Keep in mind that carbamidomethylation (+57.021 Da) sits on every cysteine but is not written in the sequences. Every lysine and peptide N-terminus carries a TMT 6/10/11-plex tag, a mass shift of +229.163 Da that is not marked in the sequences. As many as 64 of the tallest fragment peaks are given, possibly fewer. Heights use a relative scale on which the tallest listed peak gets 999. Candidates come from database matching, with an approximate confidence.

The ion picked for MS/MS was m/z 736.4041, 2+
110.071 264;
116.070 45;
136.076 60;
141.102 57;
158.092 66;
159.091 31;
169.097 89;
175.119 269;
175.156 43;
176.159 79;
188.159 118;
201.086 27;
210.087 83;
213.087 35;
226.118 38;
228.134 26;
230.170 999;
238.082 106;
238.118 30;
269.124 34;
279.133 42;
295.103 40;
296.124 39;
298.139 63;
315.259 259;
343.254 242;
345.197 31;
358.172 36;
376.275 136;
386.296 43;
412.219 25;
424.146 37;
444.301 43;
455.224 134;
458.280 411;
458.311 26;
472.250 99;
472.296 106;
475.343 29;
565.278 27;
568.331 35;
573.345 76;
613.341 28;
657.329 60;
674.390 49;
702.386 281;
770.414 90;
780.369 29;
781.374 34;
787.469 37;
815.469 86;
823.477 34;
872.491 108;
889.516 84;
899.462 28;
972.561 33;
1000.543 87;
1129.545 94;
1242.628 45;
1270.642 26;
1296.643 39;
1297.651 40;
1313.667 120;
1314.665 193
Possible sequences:
  LETELGQPAER [99%]
Monoisotopic mass: 1470.7881 Da
Cleavages seen: 8 of 10
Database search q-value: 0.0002
From protein: Myotubularin-related protein 5 (SBF1, O95248)
Fragment assignments:
m/z 230.170: cleaved tag
m/z 702.386: b4
m/z 175.119: y1
m/z 315.259: a1
m/z 343.254: b1
m/z 455.224: y4-NH3
m/z 872.491: b6
m/z 472.296: b2
m/z 472.250: y4
m/z 1129.545: y10
m/z 770.414: y7
m/z 1000.543: b7
m/z 815.469: b5
m/z 573.345: b3
m/z 158.092: y1-NH3
m/z 298.139: int(PAE)
m/z 657.329: y6
m/z 674.390: a4
m/z 444.301: a2
m/z 787.469: a5
m/z 358.172: y3-NH3
m/z 899.462: y8
m/z 565.278: y10++

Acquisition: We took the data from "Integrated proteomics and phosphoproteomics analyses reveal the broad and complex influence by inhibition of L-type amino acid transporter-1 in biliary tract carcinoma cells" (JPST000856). The sample was sourced from Homo sapiens. Experimental condition: strain: KKU-100; material: biliary tract cancer cells; extract: whole proteome. enzyme=trypsin. The measurements were made on Q Exactive.